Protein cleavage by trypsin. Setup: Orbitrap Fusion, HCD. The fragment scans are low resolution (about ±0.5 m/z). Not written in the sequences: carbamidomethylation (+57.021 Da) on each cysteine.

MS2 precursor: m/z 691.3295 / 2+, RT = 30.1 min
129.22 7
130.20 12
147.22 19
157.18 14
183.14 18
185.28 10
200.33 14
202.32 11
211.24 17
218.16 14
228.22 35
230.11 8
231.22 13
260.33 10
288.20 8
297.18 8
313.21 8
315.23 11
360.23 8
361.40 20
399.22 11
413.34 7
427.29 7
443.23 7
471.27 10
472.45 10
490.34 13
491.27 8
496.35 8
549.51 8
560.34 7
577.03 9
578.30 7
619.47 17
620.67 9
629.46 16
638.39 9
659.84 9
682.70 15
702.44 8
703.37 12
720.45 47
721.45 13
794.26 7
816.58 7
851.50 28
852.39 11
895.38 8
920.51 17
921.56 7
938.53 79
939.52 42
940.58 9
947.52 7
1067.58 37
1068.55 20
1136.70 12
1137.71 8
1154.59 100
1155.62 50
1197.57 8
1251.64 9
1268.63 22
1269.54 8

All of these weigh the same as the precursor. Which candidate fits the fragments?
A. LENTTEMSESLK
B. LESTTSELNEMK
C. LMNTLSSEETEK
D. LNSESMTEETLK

Candidate D, LNSESMTEETLK.

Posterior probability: 99%
Assignments: y1-H2O (129.22) | y1-NH3 (130.20) | y1 (147.22) | a2 (200.33) | b2-NH3 (211.24) | b2 (228.22) | y2 (260.33) | b3-H2O (297.18) | b3 (315.23) | y3 (361.40) | b4-NH3 (427.29) | y4-H2O (472.45) | y4 (490.34) | y5 (619.47) | precursor-H2O^2 (682.70) | y6-H2O (702.44) | y6 (720.45) | y6 M+1 (721.45) | y7 (851.50) | y7 M+1 (852.39) | y8-H2O (920.51) | y8 (938.53) | y8 M+1 (939.52) | y9 (1067.58) | y9 M+1 (1068.55) | y10 (1154.59) | y10 M+1 (1155.62) | y11-NH3 (1251.64) | y11 (1268.63) | y11 M+1 (1269.54)